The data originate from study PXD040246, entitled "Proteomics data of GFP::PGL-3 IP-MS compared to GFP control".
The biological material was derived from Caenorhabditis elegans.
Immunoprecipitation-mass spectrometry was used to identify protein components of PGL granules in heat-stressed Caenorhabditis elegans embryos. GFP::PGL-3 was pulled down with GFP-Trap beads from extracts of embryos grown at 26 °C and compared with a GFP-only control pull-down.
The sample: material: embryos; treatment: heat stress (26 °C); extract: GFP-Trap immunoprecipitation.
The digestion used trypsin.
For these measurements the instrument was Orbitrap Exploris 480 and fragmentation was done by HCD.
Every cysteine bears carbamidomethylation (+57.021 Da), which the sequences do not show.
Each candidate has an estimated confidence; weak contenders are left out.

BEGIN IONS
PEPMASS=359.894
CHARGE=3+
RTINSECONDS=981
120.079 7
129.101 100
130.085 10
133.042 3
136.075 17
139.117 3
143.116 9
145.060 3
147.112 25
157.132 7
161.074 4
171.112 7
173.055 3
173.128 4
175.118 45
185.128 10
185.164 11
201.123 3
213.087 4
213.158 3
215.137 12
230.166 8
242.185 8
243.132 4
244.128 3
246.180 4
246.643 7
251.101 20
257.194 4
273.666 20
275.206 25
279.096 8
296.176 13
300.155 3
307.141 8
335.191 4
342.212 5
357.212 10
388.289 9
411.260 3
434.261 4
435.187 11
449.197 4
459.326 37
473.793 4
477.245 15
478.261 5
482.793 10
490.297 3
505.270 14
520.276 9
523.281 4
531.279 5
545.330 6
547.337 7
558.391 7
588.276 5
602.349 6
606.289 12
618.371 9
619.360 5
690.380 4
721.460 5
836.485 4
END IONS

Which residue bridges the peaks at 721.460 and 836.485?
The distance between the peaks is 115.025, which fits the residue mass of aspartate (D), 115.027.

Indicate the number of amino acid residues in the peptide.
The peptide is 9 residues long.

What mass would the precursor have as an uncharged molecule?
Multiplying (m/z − 1.00728) by 3 gives a neutral mass of 1076.660 Da.

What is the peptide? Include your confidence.
LKDYVAIKK
Estimated confidence: 0.99

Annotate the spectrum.
147.112: y(1) | 275.206: y(2) | 388.289: y(3) | 459.326: y(4) | 230.166: y(4)++ | 558.391: y(5) | 721.460: y(6) | 836.485: y(7) | 482.793: y(8)++ | 242.185: b(2) | 357.212: b(3) | 520.276: b(4) | 690.380: b(6) | 129.101: y(1)-H2O | 130.085: y(1)-NH3 | 257.194: y(2)-H2O | 473.793: y(8)-H2O++ | 136.075: Y immonium

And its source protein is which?
STE20-related kinase adapter protein strd-1 (strd-1, G5ECN5), residues 75 to 83.